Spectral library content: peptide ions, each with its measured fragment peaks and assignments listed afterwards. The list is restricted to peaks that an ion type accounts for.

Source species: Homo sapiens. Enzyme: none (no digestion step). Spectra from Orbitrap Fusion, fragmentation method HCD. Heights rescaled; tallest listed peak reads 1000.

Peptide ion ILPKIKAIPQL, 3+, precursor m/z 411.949
- 86.096 [1000] [imm. L/I]
- 101.071 [38] [imm. Q]
- 132.102 [372] [y1]
- 199.181 [763] [a2]
- 226.119 [128] [internal PQ]
- 226.155 [195] [internal PK]
- 227.176 [432] [b2]
- 242.150 [38] [y2-H2O]
- 242.187 [31] [internal KI]
- 243.134 [97] [y2-NH3]
- 313.224 [53] [internal IKA]
- 339.239 [123] [internal LPK]
- 340.187 [250] [y3-NH3]
- 357.214 [107] [y3]
- 406.273 [150] [precursor-NH3³⁺]
- 410.277 [35] [internal KAIP]
- 426.308 [31] [internal IKAI]
- 439.317 [31] [b8²⁺]
- 467.335 [38] [internal PKIK]
- 487.843 [47] [b9²⁺]
- 495.822 [421] [y9-NH3²⁺]
- 504.335 [468] [y9²⁺]
- 538.373 [87] [internal PKIKA]
- 543.360 [30] [b10-NH3²⁺]
- 551.872 [273] [b10²⁺]
- 560.877 [49] [y10²⁺]
- 651.456 [603] [internal PKIKAI]
- 764.539 [50] [b7]
Reliability: 99%

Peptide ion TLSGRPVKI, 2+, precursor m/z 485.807
- 84.081 [320] [imm. K-NH3]
- 86.096 [416] [imm. L/I]
- 112.087 [54] [imm. R-NH3]
- 132.102 [66] [y1]
- 187.144 [1000] [a2]
- 197.128 [70] [b2-H2O]
- 215.139 [166] [b2]
- 260.197 [86] [y2]
- 301.162 [86] [internal SGR]
- 325.223 [36] [internal PVK]
- 378.738 [43] [y7²⁺]
- 420.261 [35] [b8²⁺]
- 456.319 [34] [y4]
- 476.800 [55] [precursor-H2O²⁺]
- 515.295 [37] [b5]
- 669.441 [73] [y6]
- 683.421 [66] [a7]
- 711.413 [37] [b7]
- 738.463 [46] [y7-H2O]
- 739.447 [67] [y7-NH3]
- 756.472 [883] [y7]
- 839.506 [52] [b8]
Reliability: 98%

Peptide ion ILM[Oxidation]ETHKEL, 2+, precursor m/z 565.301
- 84.081 [193] [imm. K-NH3]
- 86.097 [1000] [imm. L/I]
- 110.071 [265] [imm. H]
- 132.102 [65] [y1]
- 199.181 [357] [a2]
- 227.176 [118] [b2]
- 243.135 [115] [y2-H2O]
- 266.162 [98] [internal HK]
- 389.241 [100] [y3]
- 420.216 [50] [y7-CH4SO²⁺]
- 443.210 [66] [y7-H2O²⁺]
- 452.218 [111] [y7²⁺]
- 476.760 [96] [y8-CH4SO²⁺]
- 499.753 [139] [b8²⁺]
- 508.759 [246] [y8²⁺]
- 526.299 [85] [y4]
- 533.302 [157] [precursor-CH4SO²⁺]
- 556.293 [58] [precursor-H2O²⁺]
- 627.348 [104] [y5]
- 741.360 [47] [b6]
- 839.426 [173] [y7-CH4SO]
- 903.425 [245] [y7]
- 1016.510 [134] [y8]
Reliability: 99%

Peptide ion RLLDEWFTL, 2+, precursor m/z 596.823
- 86.096 [213] [imm. L/I]
- 120.081 [502] [imm. F]
- 132.102 [184] [y1]
- 159.092 [154] [imm. W]
- 215.139 [67] [y2-H2O]
- 221.129 [44] [internal FT-CO]
- 233.150 [559] [y2]
- 249.124 [66] [internal FT]
- 253.166 [44] [b2-NH3]
- 362.208 [57] [y3-H2O]
- 380.218 [58] [y3]
- 383.277 [58] [b3]
- 480.750 [93] [b7²⁺]
- 481.278 [104] [b4-NH3]
- 498.304 [398] [b4]
- 522.270 [63] [b8-H2O²⁺]
- 531.275 [486] [b8²⁺]
- 548.292 [41] [y4-H2O]
- 587.817 [520] [precursor-H2O²⁺]
- 599.351 [111] [a5]
- 610.324 [49] [b5-NH3]
- 627.347 [439] [b5]
- 785.431 [184] [a6]
- 813.425 [584] [b6]
- 932.498 [306] [a7]
- 960.494 [1000] [b7]
- 1033.551 [42] [a8]
- 1043.530 [68] [b8-H2O]
- 1061.541 [214] [b8]
Reliability: 99%